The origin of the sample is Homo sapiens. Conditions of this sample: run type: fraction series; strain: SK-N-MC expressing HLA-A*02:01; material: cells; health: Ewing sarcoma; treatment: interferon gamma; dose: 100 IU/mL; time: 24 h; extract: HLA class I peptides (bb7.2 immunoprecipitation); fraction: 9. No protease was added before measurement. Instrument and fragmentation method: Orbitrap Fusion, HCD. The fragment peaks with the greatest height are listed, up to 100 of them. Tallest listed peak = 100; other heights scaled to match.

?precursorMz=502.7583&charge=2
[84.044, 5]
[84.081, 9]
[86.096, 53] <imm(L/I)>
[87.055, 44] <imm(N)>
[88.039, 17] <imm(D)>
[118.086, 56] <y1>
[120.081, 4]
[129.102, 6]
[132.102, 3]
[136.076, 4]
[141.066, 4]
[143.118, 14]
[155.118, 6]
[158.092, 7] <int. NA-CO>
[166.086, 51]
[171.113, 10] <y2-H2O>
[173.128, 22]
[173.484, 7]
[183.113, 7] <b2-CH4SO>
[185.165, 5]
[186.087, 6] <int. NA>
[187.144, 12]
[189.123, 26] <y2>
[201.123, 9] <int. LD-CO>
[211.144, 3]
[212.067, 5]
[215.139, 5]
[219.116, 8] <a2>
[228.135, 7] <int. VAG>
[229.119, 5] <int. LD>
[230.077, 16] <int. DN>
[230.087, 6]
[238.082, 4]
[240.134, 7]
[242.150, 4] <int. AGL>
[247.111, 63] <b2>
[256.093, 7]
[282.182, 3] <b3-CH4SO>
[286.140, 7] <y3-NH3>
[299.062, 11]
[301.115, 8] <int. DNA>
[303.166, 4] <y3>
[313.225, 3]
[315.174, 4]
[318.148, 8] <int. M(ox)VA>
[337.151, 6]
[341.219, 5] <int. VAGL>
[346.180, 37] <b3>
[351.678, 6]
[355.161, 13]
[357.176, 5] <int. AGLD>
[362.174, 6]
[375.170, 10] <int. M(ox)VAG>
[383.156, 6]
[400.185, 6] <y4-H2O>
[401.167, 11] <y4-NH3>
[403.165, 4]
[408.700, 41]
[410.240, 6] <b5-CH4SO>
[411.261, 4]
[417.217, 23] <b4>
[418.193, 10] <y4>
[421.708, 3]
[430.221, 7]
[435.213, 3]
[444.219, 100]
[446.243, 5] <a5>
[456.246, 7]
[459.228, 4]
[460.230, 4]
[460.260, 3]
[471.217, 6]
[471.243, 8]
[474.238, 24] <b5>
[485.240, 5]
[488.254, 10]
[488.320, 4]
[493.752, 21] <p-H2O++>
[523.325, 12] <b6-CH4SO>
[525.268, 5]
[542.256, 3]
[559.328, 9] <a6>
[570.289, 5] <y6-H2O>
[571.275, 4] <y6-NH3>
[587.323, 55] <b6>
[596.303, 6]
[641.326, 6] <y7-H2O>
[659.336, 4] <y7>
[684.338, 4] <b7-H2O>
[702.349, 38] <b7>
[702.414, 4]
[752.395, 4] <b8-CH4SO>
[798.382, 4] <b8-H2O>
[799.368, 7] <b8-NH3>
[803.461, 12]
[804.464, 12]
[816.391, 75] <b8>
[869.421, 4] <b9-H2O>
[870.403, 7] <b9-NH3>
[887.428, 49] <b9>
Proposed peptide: VM(ox)VAGLDNAV [99%]
Modifications: oxidation on M2; Chemical formula: C42H73N11O15S; Monoisotopic mass: 1003.5008 Da; Precursor mass error: +1.2 ppm; Bonds covered: 8 of 9; Species: Homo sapiens; Measured neutral mass: 1003.502 Da